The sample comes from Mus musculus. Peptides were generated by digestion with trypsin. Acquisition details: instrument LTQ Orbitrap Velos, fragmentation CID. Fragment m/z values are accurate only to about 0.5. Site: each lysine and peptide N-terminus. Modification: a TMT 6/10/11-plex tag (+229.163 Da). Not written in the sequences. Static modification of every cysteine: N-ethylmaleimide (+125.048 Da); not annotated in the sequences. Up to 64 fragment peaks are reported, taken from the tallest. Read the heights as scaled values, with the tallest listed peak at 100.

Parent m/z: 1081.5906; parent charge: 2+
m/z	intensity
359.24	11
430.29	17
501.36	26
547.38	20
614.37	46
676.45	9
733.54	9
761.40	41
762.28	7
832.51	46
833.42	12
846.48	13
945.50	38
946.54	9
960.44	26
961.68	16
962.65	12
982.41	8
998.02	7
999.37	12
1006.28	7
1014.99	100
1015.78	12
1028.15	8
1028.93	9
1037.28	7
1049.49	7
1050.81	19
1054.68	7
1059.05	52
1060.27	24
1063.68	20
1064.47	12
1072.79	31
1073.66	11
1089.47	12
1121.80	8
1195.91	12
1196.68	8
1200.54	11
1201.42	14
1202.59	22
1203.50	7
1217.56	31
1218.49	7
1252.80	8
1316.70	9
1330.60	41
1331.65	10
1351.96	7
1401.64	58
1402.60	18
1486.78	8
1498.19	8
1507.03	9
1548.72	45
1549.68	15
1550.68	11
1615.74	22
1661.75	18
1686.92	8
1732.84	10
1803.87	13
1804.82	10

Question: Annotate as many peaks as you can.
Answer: 547.38 y5 | 676.45 y6 +E | 846.48 y8 +GL | 960.44 y9 +N | 1089.47 y10 +E | 1217.56 y11 +Q | 1330.60 y12 +L | 1401.64 y13 +A | 1548.72 y14 +F | 1661.75 y15 +L | 1732.84 y16 +A | 1803.87 y17 +A | 359.24 b1 +E | 430.29 b2 +A | 501.36 b3 +A | 614.37 b4 +L | 761.40 b5 +F | 832.51 b6 +A | 945.50 b7 +L | 1202.59 b9 +QE | 1316.70 b10 +N | 1486.78 b12 +GL | 1615.74 b13 +E | 1686.92 b14 +A | 1200.54 y11-NH3 | 1072.79 precursor-H2O++ | 762.28 b5 isotope | 833.42 b6 isotope | 946.54 b7 isotope | 1203.50 b9 isotope | 1218.49 y11 isotope | 1331.65 y12 isotope | 1402.60 y13 isotope | 1549.68 y14 isotope | 1804.82 y17 isotope

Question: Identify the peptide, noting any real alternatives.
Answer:
- EAALFALQENGLEATTVR (secure)